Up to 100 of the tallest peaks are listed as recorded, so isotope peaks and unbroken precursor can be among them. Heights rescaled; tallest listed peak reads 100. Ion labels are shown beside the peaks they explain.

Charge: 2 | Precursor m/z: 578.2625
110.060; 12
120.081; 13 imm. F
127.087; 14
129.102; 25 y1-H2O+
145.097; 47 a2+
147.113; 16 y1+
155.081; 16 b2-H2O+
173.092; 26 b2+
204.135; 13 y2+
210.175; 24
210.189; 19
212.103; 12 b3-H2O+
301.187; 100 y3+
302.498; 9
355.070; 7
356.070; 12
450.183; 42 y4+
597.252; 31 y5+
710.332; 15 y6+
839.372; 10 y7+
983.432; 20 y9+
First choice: ATGSEIFC(mmts)PGK (confident, 99%)
Mods: methylthio (MMTS) blocking on C8 | Elemental formula: C49H78N12O16S2 | Precursor error: +0.4 ppm | Share of listed intensity explained: 80% | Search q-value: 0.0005 | Precursor neutral mass: 1154.510 Da | Order taken from the database: A1-T2, G3-S4

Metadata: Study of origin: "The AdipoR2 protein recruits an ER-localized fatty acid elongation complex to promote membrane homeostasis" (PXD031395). Species in the dataset: Caenorhabditis elegans and Homo sapiens. The proteins had been digested by trypsin. Fragmentation by HCD.